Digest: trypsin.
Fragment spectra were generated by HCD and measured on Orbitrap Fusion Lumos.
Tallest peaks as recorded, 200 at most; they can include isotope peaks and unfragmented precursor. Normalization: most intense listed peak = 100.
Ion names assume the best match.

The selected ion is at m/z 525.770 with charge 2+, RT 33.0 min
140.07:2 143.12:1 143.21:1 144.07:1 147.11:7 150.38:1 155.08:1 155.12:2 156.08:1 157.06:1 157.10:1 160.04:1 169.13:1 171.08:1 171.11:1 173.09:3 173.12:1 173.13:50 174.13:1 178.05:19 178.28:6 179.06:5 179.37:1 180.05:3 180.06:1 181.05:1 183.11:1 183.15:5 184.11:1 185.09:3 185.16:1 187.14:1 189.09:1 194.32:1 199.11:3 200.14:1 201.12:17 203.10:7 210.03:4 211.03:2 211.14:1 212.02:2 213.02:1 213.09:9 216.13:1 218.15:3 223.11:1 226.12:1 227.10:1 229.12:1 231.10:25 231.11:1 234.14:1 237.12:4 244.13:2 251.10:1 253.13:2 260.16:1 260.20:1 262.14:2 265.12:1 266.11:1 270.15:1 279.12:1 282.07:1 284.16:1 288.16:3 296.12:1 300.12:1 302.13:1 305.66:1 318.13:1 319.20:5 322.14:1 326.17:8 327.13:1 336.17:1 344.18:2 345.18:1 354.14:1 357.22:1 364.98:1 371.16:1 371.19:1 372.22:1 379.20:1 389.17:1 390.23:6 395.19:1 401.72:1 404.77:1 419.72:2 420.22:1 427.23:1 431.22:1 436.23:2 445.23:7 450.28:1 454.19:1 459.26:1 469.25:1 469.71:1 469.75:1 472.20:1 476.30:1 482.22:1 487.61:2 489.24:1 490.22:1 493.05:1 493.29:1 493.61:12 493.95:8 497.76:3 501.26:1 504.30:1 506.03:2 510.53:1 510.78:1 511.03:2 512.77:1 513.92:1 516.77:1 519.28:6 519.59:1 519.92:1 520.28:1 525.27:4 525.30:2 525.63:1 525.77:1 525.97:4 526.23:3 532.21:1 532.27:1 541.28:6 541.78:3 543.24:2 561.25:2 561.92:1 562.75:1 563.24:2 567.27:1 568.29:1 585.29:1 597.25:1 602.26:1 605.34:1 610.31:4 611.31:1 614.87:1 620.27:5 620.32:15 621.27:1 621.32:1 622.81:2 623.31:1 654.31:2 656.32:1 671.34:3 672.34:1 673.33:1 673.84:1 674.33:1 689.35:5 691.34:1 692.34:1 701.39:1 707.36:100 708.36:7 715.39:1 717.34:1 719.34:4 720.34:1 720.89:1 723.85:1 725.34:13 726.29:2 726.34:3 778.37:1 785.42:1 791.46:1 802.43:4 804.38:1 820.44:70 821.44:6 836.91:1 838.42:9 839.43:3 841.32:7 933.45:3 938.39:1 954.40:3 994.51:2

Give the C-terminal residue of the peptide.
Lysine, K.

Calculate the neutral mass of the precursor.
1049.525 Da, which is the difference m/z − 1.00728 multiplied by 2.

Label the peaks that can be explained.
* 147.11 = y1 +K
* 234.14 = y2 +S
* 620.32 = y5 +EKE
* 707.36 = y6 +S
* 820.44 = y7 +I
* 231.10 = b2 +TE
* 344.18 = b3 +I
* 431.22 = b4 +S
* 216.13 = y2-H2O
* 345.18 = y3-H2O
* 689.35 = y6-H2O
* 802.43 = y7-H2O
* 401.72 = y7-H2O++
* 213.09 = b2-H2O
* 326.17 = b3-H2O
* 203.10 = a2
* 516.77 = precursor-H2O++
* 525.77 = precursor++
* 173.13 = IS-CO internal
* 183.11 = IS-H2O internal
* 201.12 = IS internal
* 174.13 = IS-CO internal isotope
* 621.32 = y5 isotope
* 708.36 = y6 isotope
* 821.44 = y7 isotope

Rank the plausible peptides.
TEISEKESK 0.90

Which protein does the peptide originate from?
Triadin (TRDN, Q13061, Homo sapiens), residues 615 to 623.